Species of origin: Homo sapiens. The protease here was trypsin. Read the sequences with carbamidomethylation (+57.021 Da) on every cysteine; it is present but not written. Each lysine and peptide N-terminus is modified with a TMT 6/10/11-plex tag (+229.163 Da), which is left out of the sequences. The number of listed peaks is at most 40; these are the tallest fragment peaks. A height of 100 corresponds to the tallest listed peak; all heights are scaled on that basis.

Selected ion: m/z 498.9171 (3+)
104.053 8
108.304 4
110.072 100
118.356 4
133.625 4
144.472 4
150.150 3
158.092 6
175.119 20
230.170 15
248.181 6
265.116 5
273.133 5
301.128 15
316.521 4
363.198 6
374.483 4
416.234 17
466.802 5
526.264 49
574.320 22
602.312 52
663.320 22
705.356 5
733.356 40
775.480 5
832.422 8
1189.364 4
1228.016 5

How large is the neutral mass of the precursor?
Applying (m/z − 1.00728) × 3 yields 1493.729 Da.

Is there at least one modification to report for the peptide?
No modification to report.

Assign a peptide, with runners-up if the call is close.
EGWMVHYTSR
ID confidence: 99%

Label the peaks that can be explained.
- immonium M, 104.053
- immonium H, 110.072
- y1-NH3, 158.092
- y1, 175.119
- cleaved tag, 230.170
- int HY-CO, 273.133
- int HY, 301.128
- y3, 363.198
- b2, 416.234
- y4, 526.264
- a3, 574.320
- b3, 602.312
- y5, 663.320
- a4, 705.356
- b4, 733.356
- b5, 832.422

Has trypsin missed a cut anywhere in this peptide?
None present.

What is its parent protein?
Serine/threonine-protein kinase D3 (PRKD3, O94806), residues 420 to 429.

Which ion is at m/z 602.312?
Identity of m/z 602.312: b3 - the first 3 residues (EGW), charge 1+.